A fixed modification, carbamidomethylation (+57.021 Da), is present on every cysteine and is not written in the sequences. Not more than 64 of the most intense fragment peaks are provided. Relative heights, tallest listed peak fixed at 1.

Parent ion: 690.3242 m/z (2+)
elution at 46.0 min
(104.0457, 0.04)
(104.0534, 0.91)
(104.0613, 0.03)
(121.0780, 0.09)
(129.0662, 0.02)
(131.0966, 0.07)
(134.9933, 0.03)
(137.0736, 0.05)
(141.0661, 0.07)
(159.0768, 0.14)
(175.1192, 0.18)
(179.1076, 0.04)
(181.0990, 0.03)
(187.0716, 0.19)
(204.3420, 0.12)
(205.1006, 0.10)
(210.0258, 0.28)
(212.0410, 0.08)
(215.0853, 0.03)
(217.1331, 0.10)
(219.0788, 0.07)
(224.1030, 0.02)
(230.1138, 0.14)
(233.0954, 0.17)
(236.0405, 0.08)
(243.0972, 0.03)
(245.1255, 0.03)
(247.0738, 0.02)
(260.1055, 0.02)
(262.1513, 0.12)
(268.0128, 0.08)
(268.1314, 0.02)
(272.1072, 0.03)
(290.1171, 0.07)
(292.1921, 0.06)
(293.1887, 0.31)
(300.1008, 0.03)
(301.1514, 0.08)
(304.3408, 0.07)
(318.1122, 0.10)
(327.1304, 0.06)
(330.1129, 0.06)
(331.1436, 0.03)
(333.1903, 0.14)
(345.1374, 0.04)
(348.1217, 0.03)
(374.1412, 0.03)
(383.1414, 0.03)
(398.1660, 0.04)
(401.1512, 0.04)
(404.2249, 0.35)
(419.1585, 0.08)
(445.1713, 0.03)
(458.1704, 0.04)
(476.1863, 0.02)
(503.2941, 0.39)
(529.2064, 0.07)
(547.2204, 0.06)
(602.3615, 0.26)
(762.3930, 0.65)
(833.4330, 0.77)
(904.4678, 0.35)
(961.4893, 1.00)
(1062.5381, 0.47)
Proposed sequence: ADMTGAACVVAASR
Certainty: high
Close rivals: none close
Modifications: only the fixed ones
Source protein: Cytosol aminopeptidase (1281173, Q7PYI2)
Species: Anopheles gambiae
Precursor neutral mass: 1378.634 Da
Labelled peaks: [(961.4893, "y10"), (104.0534, "immonium M"), (833.4330, "y8"), (762.3930, "y7"), (1062.5381, "y11"), (503.2941, "y5"), (404.2249, "y4"), (904.4678, "y9"), (602.3615, "y6"), (187.0716, "b2"), (175.1192, "y1"), (233.0954, "internal MT"), (159.0768, "a2"), (333.1903, "y3"), (230.1138, "internal TGA"), (262.1513, "y2"), (318.1122, "b3"), (205.1006, "internal MT-CO"), (419.1585, "b4"), (301.1514, "internal TGAA"), (529.2064, "b6-H2O"), (219.0788, "internal DM-CO"), (290.1171, "a3"), (547.2204, "b6"), (330.1129, "internal DMT-H2O"), (458.1704, "b5-H2O"), (401.1512, "b4-H2O"), (331.1436, "internal ACV"), (215.0853, "internal MT-H2O"), (245.1255, "y2-NH3"), (348.1217, "internal DMT"), (300.1008, "b3-H2O"), (260.1055, "internal CV"), (129.0662, "internal GA"), (476.1863, "b5"), (247.0738, "internal DM")]

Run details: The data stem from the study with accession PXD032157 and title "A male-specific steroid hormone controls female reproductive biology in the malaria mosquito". Taxon: Anopheles gambiae str. PEST. The sample: material: female atrium (lower reproductive tract); treatment: mated to unlabelled male; time: 24 hours post-mating; extract: pellet (insoluble fraction). Peptides were produced with trypsin as the protease. These are HCD spectra acquired on Q Exactive HF.